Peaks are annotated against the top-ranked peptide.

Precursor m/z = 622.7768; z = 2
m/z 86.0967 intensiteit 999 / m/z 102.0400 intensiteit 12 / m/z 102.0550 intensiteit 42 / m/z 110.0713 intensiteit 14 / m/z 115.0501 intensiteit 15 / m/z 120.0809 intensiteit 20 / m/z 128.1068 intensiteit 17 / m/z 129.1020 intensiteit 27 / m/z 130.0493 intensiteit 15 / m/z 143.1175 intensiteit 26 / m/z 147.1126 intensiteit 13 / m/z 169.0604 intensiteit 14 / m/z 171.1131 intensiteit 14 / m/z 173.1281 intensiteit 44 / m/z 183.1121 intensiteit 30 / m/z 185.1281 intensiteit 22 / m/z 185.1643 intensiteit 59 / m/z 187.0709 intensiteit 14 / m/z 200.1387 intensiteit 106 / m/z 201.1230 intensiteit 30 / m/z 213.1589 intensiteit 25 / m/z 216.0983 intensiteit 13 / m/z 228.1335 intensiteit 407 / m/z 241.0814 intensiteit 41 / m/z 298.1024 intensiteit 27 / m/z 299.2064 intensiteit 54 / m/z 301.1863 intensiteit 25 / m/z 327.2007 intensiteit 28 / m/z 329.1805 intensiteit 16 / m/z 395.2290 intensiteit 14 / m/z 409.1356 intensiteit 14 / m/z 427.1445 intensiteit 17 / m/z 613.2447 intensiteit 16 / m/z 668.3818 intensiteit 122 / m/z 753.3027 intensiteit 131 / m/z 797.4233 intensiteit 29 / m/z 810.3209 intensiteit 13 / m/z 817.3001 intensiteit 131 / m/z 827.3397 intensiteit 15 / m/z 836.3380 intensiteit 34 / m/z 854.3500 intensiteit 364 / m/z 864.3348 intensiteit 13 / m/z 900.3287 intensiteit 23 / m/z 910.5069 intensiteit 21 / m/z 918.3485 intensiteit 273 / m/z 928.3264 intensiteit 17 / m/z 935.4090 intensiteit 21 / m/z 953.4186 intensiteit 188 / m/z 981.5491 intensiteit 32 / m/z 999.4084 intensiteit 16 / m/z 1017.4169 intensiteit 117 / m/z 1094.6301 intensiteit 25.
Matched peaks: y6+ = 817.3001; y7+ +T = 918.3485; y8+ +V = 1017.4169; b2+ +GG = 115.0501; b3+ +I = 228.1335; b4+ +V = 327.2007; b9+ = 953.4186; y6-CH4SO+ = 753.3027; y7-CH4SO+ = 854.3500; y8-H2O+ = 999.4084; b9-H2O+ = 935.4090; a3+ = 200.1387; a4+ = 299.2064; int(GI-CO) = 143.1175; int(GI) = 171.1131; int(VT-CO) = 173.1281; int(VT-H2O) = 183.1121; int(IV-CO) = 185.1643; int(VT) = 201.1230; int(IV) = 213.1589; immonium L/I = 86.0967; immonium F = 120.0809
Interpretation: GGIVTC[+57.0215]AM[+15.9949]FIC[+57.0215]
Estimated probability: 98%
Formula: C52H85N13O16S3
Error: -0.7 ppm
Intensity explained: 81%
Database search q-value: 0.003
Source protein: Genome polyprotein (A0A1S6Q9Y1)
Position in protein: 391-401
Organism: Dengue virus
Termini: one end was not made by the enzyme
Residues whose order the peaks leave open: C6-F9, I10-C11

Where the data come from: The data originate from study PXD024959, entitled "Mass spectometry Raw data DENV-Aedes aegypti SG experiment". The study covers Aedes aegypti and Dengue virus. The proteins underwent trypsin digestion.